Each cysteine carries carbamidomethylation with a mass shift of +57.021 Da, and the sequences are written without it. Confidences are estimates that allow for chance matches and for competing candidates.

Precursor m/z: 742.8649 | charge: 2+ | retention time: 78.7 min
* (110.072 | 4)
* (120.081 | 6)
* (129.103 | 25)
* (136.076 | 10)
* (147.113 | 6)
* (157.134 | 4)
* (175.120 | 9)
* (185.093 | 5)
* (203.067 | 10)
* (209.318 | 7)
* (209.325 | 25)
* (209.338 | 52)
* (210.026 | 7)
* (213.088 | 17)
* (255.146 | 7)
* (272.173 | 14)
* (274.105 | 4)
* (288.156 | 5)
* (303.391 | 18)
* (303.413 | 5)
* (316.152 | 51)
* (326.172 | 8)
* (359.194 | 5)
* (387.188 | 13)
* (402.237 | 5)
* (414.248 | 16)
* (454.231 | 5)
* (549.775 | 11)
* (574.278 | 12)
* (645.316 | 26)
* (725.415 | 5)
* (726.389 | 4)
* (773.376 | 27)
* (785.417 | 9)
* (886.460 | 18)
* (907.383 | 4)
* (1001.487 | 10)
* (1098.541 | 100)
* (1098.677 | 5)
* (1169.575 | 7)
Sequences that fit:
1. SDLAPDIQACPAAR: 99%
Modifications: only the fixed ones; Elemental formula: C61H101N19O22S; Monoisotopic mass: 1483.7089 Da; Error: +4.3 ppm; Bond coverage: 10 of 13; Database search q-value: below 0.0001; Measured neutral mass: 1483.715 Da; Residues the ladder does not order: S1-D2, P11-A13
Interpreted peaks: 175.120 [y1+], 414.248 [y4+], 574.278 [y5+], 645.316 [y6+], 773.376 [y7+], 886.460 [y8+], 1001.487 [y9+], 1098.541 [y10+], 549.775 [y10++], 1169.575 [y11+], 203.067 [b2+], 316.152 [b3+], 387.188 [b4+], 288.156 [a3+], 359.194 [a4+], 185.093 [internal PD-CO], 213.088 [internal PD], 326.172 [internal PDI], 454.231 [internal PDIQ]

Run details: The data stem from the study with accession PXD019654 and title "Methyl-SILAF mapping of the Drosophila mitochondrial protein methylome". The analysed material came from Drosophila melanogaster. The proteins had been digested by trypsin. Fragment ions were generated by HCD.